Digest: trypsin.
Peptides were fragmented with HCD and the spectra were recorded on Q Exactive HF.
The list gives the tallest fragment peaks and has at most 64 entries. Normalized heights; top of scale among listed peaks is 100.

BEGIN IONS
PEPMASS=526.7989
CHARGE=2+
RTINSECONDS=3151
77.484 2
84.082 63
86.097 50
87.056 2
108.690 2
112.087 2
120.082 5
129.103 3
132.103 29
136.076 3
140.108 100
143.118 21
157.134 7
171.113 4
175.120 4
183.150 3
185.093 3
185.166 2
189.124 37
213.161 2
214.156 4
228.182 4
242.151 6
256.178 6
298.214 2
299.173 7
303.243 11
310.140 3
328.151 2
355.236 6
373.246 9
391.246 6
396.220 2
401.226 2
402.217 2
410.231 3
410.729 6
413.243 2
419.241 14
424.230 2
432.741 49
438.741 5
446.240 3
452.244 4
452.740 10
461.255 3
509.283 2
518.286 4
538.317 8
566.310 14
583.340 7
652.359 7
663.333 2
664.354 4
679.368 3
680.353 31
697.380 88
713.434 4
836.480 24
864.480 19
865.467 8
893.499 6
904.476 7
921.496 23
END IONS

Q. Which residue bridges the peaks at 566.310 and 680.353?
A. The observed gap, 114.043, agrees with the residue mass of asparagine (N), 114.043.

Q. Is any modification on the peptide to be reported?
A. Modified: yes (propionylation on K6).

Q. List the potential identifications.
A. RVYFNK[Propionyl]GL [90%]

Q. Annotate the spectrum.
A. 132.103 y1; 189.124 y2; 373.246 y3; 256.178 b2; 419.241 b3; 566.310 b4; 680.353 b5; 864.480 b6; 432.741 b6^2+; 921.496 b7; 461.255 b7^2+; 171.113 y2-H2O; 355.236 y3-H2O; 402.217 b3-NH3; 663.333 b5-NH3; 424.230 b6-NH3^2+; 904.476 b7-NH3; 452.244 b7-H2O^2+; 452.740 b7-NH3^2+; 228.182 a2; 391.246 a3; 538.317 a4; 652.359 a5; 836.480 a6; 893.499 a7; 518.286 p-NH3^2+; 214.156 int K[Propionyl]G-CO; 242.151 int K[Propionyl]G; 299.173 int NK[Propionyl]; 446.240 int FNK[Propionyl]; 86.097 immonium L/I; 87.056 immonium N; 112.087 immonium R-NH3; 120.082 immonium F; 136.076 immonium Y

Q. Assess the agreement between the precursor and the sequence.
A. From the calculated m/z, 526.7980, an error of +1.7 ppm follows.

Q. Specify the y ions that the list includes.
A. y1, y2 and y3.

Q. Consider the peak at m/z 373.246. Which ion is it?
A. The peak at m/z 373.246 is assigned to y3, which represents the last 3 residues (KGL), charge 1+.